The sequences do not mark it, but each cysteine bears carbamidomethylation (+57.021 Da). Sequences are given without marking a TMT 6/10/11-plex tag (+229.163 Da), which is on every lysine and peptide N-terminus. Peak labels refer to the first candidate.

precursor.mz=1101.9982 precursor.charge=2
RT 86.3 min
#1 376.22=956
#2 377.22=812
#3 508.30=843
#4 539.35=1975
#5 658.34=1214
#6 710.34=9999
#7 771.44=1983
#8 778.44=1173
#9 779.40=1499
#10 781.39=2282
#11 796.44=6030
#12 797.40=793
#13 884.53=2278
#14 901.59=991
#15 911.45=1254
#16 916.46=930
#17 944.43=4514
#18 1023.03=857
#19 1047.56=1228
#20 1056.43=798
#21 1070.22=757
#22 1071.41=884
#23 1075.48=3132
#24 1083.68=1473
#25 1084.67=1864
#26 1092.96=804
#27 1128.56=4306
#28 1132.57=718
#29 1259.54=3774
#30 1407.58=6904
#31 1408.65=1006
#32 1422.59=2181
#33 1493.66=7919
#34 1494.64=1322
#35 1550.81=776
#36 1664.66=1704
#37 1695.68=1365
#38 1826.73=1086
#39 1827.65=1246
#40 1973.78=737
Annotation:
| m/z | ion |
|---|---|
| 376.22 | y1 |
| 539.35 | y2 |
| 796.44 | y4 |
| 911.45 | y5 |
| 1071.41 | y6 |
| 1128.56 | y7 |
| 1259.54 | y8 |
| 1422.59 | y9 |
| 1493.66 | y10 |
| 1695.68 | y12 |
| 1826.73 | y13 |
| 377.22 | b1 |
| 508.30 | b2 |
| 710.34 | b4 |
| 781.39 | b5 |
| 944.43 | b6 |
| 1075.48 | b7 |
| 1132.57 | b8 |
| 1407.58 | b10 |
| 1664.66 | b12 |
| 778.44 | y4-H2O |
| 779.40 | y4-NH3 |
| 916.46 | a6 |
| 1047.56 | a7 |
| 1092.96 | p-H2O²⁺ |
| 797.40 | y4 iso1 |
| 1408.65 | b10 iso1 |
| 1494.64 | y10 iso1 |
Sequences that fit: {"FMSDAYMGCDQEYK": "99%"}
Modified residues: only the fixed ones
Chemical formula: C90[13C]8H145N19[15N]2O30S3
Monoisotopic mass: 2201.9837 Da
Share of listed intensity explained: 83%
Bond coverage: 11 of 13
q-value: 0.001
Protein match: U5 small nuclear ribonucleoprotein 200 kDa helicase (SNRNP200, O75643)
Precursor neutral mass: 2201.982 Da
Residues the ladder does not order: S3-D4, Q11-E12

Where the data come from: Source species: Homo sapiens. Experimental condition: fraction: 5. Digestion of the proteins employed trypsin. Instrument = Orbitrap Fusion Lumos; fragmentation = CID. Low-resolution MS/MS; allow 0.5 m/z on fragment masses.